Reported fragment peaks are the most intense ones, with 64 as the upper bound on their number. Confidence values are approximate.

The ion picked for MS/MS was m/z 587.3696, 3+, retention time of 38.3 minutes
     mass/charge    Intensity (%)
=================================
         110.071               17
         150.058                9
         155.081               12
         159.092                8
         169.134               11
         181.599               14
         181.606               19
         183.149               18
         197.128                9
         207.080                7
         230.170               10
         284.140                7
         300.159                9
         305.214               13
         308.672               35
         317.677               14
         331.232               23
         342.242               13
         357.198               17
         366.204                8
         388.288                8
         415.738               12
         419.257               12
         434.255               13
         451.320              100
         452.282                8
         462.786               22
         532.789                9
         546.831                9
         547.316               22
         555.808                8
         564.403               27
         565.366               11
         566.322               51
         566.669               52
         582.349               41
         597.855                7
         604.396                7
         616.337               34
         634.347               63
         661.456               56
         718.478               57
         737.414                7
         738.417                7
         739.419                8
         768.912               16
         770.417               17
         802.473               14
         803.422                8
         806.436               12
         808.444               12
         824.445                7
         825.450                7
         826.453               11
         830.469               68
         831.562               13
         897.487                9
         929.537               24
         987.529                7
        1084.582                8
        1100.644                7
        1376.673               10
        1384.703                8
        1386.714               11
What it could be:
  (tmtpro)-NQSPVVLGPIK(tmtpro) (prob. 99%)
Modifications: a TMTpro tag on the N-terminus and a TMTpro tag on K11
Monoisotopic mass: 1759.0853 Da
Share of listed intensity explained: 47%
Cleavages seen: 9 of 10
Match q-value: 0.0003
Protein match: Microtubule-associated protein 6 (Map6, Q7TSJ2)
Position in protein: 830-840
Order taken from the database: P4-V5
Peak labels:
155.081  int GP
169.134  int PV-CO
197.128  int PV
305.214  tag ion
331.232  y3++
419.257  b1
451.320  y1
547.316  b2
564.403  y2
616.337  b3-H2O
634.347  b3
661.456  y3
718.478  y4
802.473  a5
830.469  b5
831.562  y5
929.537  b6

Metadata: Derived from Mus musculus. Experimental condition: multiplex: pooled TMTpro-16plex channels of mixed experimental conditions. Proteins were proteolysed with trypsin. The spectra come from Orbitrap Eclipse, and fragmentation was by HCD.